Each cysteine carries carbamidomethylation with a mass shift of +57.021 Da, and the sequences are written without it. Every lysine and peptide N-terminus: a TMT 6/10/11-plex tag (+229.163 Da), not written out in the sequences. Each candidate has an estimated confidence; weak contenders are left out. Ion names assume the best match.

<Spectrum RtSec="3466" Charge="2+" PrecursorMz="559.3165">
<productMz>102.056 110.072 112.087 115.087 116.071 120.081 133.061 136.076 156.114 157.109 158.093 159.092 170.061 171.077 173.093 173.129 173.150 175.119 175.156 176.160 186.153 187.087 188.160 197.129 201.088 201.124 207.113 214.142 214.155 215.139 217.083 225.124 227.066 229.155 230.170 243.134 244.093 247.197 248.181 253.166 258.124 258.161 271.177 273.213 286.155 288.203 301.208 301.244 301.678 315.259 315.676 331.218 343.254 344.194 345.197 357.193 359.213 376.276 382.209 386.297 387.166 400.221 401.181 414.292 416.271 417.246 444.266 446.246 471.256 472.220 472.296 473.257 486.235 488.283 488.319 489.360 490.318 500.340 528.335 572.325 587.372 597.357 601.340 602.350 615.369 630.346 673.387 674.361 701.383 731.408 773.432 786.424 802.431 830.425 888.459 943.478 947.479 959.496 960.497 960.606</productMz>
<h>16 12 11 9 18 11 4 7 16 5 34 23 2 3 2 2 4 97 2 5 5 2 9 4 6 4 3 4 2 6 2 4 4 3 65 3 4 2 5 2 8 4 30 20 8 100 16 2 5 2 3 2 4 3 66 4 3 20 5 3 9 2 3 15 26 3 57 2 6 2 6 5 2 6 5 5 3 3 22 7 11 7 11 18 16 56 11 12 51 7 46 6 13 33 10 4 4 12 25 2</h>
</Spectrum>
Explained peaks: 175.119 is y1 +R, 288.203 is y2 +L, 417.246 is y3 +E, 488.283 is y4 +A, 674.361 is y5 +W, 773.432 is y6 +V, 345.197 is b1 +D, 444.266 is b2 +V, 630.346 is b3 +W, 701.383 is b4 +A, 830.425 is b5 +E, 157.109 is y1-18, 158.093 is y1-17, 271.177 is y2-17, 400.221 is y3-17, 471.256 is y4-17, 416.271 is a2, 602.350 is a3, 673.387 is a4, 802.431 is a5, 173.093 is internal-AE-28, 201.088 is internal-AE, 215.139 is internal-EL-28, 225.124 is internal-EL-18, 243.134 is internal-EL, 258.124 is internal-WA, 258.161 is internal-VW-28, 286.155 is internal-VW, 357.193 is internal-VWA, 387.166 is internal-WAE, 486.235 is internal-VWAE, 102.056 is E immonium, 112.087 is R-17 immonium, 159.092 is W immonium, 230.170 is tag ion
Candidates, best first:
  DVWAELR - near certain
Elemental formula: C48[13C]4H81N12[15N]O14
Theoretical neutral mass: 1116.6130 Da
Precursor mass error: +4.8 ppm
Bond coverage: 6 of 6
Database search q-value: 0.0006
Source protein: Carnitine O-palmitoyltransferase 2, mitochondrial (Cpt2, P52825)
Taxon: Mus musculus
Precursor neutral mass: 1116.618 Da

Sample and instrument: Species: Mus musculus. The sample: material: skeletal muscle. The proteins were cleaved with trypsin. The instrument in this experiment was Q Exactive HF.